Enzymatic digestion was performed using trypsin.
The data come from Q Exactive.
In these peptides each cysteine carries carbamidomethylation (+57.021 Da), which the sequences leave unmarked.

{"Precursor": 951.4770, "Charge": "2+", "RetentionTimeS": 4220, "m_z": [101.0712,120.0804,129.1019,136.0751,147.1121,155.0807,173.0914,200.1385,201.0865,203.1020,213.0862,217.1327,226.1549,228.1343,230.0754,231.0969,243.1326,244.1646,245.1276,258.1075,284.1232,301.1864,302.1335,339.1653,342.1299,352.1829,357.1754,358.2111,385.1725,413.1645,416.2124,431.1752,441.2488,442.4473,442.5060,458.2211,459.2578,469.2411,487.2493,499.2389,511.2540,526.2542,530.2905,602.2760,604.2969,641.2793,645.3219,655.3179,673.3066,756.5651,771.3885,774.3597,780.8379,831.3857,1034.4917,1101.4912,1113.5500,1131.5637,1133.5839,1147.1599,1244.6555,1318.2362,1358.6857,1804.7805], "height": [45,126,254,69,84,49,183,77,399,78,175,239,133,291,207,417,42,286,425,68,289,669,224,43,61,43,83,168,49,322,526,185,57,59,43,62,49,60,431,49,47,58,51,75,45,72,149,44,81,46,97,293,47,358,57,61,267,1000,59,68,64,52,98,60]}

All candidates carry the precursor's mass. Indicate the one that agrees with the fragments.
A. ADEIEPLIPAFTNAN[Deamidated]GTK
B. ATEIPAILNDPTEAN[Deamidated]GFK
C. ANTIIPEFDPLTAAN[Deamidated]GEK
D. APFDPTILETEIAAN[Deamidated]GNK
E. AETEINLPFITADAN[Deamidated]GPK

Best fit: E

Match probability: 99%
Assigned peaks:
120.0804 → imm(F)
129.1019 → y1-H2O
147.1121 → y1
155.0807 → int. GP
173.0914 → a2
200.1385 → int. IN-CO
201.0865 → b2
203.1020 → int. ET-CO
213.0862 → int. ET-H2O
217.1327 → int. PF-CO
226.1549 → y2-H2O
228.1343 → int. IN
231.0969 → int. ET
243.1326 → int. EI
244.1646 → y2
245.1276 → int. PF
258.1075 → int. ADA
284.1232 → b3-H2O
301.1864 → y3
302.1335 → b3
339.1653 → int. EIN-H2O
357.1754 → int. EIN
358.2111 → int. LPF
413.1645 → b4-H2O
416.2124 → y4
431.1752 → b4
458.2211 → int. TEIN
459.2578 → int. PFIT
487.2493 → y5
526.2542 → b5-H2O
602.2760 → y6
641.2793 → b6-NH3
645.3219 → int. PFITAD
673.3066 → y7
771.3885 → b7
774.3597 → y8
1113.5500 → y11-H2O
1131.5637 → y11
1244.6555 → y12
1358.6857 → y13